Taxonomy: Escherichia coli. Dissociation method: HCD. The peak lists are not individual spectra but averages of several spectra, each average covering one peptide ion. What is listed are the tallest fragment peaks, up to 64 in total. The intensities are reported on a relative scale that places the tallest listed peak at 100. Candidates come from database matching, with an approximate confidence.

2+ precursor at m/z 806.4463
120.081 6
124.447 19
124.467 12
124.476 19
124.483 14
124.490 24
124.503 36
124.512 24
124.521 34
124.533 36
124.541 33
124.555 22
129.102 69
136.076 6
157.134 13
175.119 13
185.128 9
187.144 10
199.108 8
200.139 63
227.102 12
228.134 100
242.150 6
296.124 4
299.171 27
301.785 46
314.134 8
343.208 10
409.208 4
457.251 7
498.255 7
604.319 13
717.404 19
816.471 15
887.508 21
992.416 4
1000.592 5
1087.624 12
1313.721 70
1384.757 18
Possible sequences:
1) [+57.0215]-VAAPESLAVLFNPAR: 99%
PTMs: carbamidomethylation on the N-terminus; Matched intensity: 60%; Source protein: Uncharacterized protein YncE (yncE, P76116)
Annotated peaks: 175.119 (y_1+); 343.208 (y_3+); 457.251 (y_4+); 604.319 (y_5+); 717.404 (y_6+); 816.471 (y_7+); 887.508 (y_8+); 1000.592 (y_9+); 1087.624 (y_10+); 1313.721 (y_12+); 1384.757 (y_13+); 228.134 (b_2+); 299.171 (b_3+); 129.102 (a_1+); 200.139 (a_2+); 157.134 (internal LA-CO); 185.128 (internal LA); 199.108 (internal PE-CO); 227.102 (internal PE); 296.124 (internal PES-H2O); 314.134 (internal PES); 498.255 (internal PESLA); 120.081 (F immonium)